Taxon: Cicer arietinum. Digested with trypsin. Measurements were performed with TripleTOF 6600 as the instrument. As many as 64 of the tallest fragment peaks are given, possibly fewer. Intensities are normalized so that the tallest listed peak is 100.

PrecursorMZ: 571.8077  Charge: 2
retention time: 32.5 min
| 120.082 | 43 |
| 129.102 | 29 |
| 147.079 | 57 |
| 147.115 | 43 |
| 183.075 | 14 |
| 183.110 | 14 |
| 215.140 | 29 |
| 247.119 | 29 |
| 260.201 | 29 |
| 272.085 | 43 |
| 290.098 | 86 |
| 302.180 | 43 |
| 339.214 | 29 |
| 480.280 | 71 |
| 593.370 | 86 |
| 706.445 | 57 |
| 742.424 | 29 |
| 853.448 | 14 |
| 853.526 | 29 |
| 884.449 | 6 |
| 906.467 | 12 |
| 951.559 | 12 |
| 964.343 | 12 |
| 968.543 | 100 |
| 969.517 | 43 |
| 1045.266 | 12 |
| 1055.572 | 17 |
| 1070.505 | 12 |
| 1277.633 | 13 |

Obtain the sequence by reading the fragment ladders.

The neutral mass of the precursor (m/z 571.8077, 2+) is 1141.601 Da.

The y ions, taken from the C-terminus, build up from water plus a proton (19.018):
y1 147.115: +128.097 = K
y2 260.201: +113.086 = L/I
y4 480.280: +220.079 = tentatively G + Y, order unknown
y5 593.370: +113.090 = L/I
y6 706.445: +113.075 = L/I
y7 853.526: +147.081 = F
y8 968.543: +115.017 = D
y9 1055.572: +87.029 = S
MH+ - last y ion: 87.04 = S

These steps get as far as SSDFLL(220.079 Da)LK, leaving the gaps open. Read L as L or I.

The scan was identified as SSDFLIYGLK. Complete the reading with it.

YG accounts for the 220.079 gap (calc. 220.085).
Total: 1141.602 Da calculated, 1141.601 Da from the precursor.

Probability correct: 99%
Fragment assignments:
ion	m/z
immonium F	120.082
y1-18	129.102
a2	147.079
y1	147.115
y2	260.201
b3-18	272.085
b3	290.098
y4	480.280
y5	593.370
y6	706.445
y7	853.526
y8	968.543
y9	1055.572